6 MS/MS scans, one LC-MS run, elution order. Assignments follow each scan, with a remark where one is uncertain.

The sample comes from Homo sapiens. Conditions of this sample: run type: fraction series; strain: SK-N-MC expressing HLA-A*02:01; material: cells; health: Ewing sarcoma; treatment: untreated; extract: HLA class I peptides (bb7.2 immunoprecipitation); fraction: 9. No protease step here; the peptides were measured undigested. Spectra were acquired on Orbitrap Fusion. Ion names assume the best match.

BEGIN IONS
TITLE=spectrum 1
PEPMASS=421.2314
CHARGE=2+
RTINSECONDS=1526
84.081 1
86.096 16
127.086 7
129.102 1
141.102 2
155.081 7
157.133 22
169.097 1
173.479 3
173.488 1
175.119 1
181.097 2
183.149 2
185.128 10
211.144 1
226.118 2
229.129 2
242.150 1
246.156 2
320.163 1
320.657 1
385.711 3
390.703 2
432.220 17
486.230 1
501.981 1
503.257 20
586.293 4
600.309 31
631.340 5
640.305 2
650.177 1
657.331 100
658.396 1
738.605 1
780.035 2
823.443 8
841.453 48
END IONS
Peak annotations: y2 +RA 246.156, y4 +GE 432.220, y5 +A 503.257, y6 +P 600.309, y7 +G 657.331, y8++ +L 385.711, b2 +AL 185.128, b3 +G 242.150, y2-NH3 229.129, y5-NH3 486.230, y7-NH3 640.305, y7-H2O++ 320.163, y7-NH3++ 320.657, a2 157.133, prec 841.453, int GP-CO 127.086, int PA-CO 141.102, int GP 155.081, int PA 169.097, int GPA 226.118, Imm-L/I 86.096
Candidates, best first:
1. ALGPAGERA [98%]
Mods: none; Error: +3.4 ppm; Stretches of unproven order: G6-E7, R8-A9

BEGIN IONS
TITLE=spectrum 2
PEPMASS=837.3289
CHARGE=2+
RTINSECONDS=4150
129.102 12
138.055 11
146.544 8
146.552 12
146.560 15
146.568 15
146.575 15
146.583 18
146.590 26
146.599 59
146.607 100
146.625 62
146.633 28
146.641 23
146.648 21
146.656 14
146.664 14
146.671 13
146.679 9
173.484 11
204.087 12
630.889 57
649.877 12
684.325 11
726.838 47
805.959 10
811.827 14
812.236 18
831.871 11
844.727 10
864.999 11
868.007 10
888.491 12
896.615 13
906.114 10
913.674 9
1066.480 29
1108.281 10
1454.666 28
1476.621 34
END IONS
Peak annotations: -
Candidates, best first: unidentified

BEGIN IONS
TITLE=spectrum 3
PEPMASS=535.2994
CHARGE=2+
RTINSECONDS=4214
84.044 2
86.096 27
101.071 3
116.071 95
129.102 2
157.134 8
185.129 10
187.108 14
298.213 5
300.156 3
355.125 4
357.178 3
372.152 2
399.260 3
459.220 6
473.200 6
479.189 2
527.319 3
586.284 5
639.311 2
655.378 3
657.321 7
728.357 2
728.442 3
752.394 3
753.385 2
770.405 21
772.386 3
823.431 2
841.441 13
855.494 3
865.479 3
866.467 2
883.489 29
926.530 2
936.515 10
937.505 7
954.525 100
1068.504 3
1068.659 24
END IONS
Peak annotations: y1 +P 116.071, y2 +A 187.108, y7 772.386, b2 +AL 185.129, b3 +I 298.213, b4 +T 399.260, b5 +Q 527.319, b6 +Q 655.378, b7 +D 770.405, b8 +L 883.489, b9 +A 954.525, b7-H2O 752.394, b7-NH3 753.385, b8-H2O 865.479, b8-NH3 866.467, b9-H2O 936.515, b9-NH3 937.505, a2 157.134, a8 855.494, a9 926.530, int DLA 300.156, int QDL 357.178, int QQD 372.152, int TQQD 473.200, Imm-Q-NH3 84.044, Imm-L/I 86.096, Imm-Q 101.071
Candidates, best first:
1. ALITQQDLAP [99%]
Mods: none; Error: +2.5 ppm; Stretches of unproven order: A1-L2

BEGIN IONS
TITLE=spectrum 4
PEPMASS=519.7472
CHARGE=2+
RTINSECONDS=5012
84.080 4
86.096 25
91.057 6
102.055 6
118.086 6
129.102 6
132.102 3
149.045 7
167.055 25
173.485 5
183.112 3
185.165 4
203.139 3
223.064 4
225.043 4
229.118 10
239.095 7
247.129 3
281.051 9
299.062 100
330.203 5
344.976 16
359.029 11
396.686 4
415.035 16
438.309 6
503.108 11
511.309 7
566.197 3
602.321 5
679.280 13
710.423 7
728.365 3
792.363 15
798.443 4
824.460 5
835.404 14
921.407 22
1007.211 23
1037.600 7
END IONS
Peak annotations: -
Candidates, best first: none found

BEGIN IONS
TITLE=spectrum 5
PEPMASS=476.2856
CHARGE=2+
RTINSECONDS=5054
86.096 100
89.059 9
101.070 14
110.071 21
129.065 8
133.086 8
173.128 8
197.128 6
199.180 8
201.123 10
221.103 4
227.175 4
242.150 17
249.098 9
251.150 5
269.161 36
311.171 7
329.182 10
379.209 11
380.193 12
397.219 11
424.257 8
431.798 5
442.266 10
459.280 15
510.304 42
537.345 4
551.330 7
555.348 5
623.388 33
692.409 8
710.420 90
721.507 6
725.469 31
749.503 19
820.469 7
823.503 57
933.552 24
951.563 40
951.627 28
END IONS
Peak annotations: y2 +HL 269.161, y3 +Q 397.219, y4 +L 510.304, y5 +L 623.388, y6 +S 710.420, y7 +L 823.503, b2 +GA 129.065, b3 +L 242.150, b4 +S 329.182, b5 +L 442.266, b6 +L 555.348, b8 +QH 820.469, y2-H2O 251.150, y3-H2O 379.209, y3-NH3 380.193, y6-H2O 692.409, b4-H2O 311.171, b5-H2O 424.257, a2 101.070, prec 951.563, int LS-CO 173.128, int LL-CO 199.180, int LS 201.123, int LL 227.175, Imm-L/I 86.096, Imm-H 110.071
Candidates, best first:
1. GALSLLQHL [98%]
Mods: none; Error: +1.8 ppm; Stretches of unproven order: G1-A2

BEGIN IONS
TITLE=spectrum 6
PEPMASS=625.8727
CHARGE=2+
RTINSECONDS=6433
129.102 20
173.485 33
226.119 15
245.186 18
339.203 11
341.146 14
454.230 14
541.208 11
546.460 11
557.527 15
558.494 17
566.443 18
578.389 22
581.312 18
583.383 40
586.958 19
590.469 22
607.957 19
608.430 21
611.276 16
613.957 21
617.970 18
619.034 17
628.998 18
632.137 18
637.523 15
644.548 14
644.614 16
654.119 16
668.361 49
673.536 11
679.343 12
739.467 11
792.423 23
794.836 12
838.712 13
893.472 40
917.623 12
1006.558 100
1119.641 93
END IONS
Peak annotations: y2 +LL 245.186, y5 +PQI 583.383, b6 668.361, b8 +PQ 893.472, b9 +I 1006.558, b10 +L 1119.641, int LPQ 339.203, int PEN 341.146, int PENL 454.230, int PENLPQ 679.343
Candidates, best first:
1. ITPENLPQILL [85%]
2. another sequence or form [15%]
Mods: none; Error: +2.1 ppm; Stretches of unproven order: I1-L6, P7-Q8